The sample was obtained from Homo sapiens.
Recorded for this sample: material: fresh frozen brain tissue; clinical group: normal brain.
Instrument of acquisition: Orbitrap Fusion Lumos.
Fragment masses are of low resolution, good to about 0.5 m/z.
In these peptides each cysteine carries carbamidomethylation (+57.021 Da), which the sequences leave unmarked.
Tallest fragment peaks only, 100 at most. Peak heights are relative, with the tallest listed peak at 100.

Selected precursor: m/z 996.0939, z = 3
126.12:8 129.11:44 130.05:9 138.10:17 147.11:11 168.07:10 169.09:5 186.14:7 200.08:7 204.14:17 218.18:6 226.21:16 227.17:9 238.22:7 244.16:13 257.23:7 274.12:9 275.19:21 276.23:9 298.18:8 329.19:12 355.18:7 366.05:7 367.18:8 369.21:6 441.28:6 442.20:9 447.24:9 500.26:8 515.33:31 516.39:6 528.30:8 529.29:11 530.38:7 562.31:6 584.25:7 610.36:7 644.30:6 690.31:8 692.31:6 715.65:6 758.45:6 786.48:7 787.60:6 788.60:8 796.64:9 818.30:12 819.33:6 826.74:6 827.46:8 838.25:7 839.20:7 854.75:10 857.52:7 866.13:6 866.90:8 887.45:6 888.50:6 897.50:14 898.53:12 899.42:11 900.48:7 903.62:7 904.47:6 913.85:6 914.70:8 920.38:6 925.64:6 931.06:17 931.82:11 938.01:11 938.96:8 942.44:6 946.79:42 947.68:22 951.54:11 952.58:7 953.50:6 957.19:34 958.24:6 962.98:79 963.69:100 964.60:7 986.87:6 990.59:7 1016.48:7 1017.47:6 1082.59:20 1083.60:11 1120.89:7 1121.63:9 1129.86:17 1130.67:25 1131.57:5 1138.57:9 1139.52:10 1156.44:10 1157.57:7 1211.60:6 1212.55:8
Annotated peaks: 963.69 (precursor-H3PO4+++), 129.11 (y1-H2O+), 957.19 (y17++), 515.33 (y5+), 1130.67 (y21-H3PO4++), 1082.59 (y11+), 818.30 (y15++ or y16-H3PO4++), 329.19 (b3+), 147.11 (y1+), 1083.60 (y11+ 13C), 1156.44 (b12-H3PO4+), 528.30 (b6+), 866.90 (y16++), 786.48 (y8+), 857.52 (y9+), 1157.57 (b12-H3PO4+ 13C), 218.18 (y2+), 888.50 (b16++), 1211.60 (y12+), 758.45 (b8+), 644.30 (y6+), 887.45 (b9+), 369.21 (b4-NH3+), 516.39 (y5+ 13C)
Plausible peptides:
- KAEGAATEEEGT[Phospho]PKES[Phospho]EPQAAAEPAEAK (98%)
PTMs: phosphorylation on T12 and phosphorylation on S16 | Theoretical neutral mass: 2985.2530 Da | Precursor mass error: +2.3 ppm | Explained intensity: 34% | Organism: Homo sapiens | Observed mass: 2985.260 Da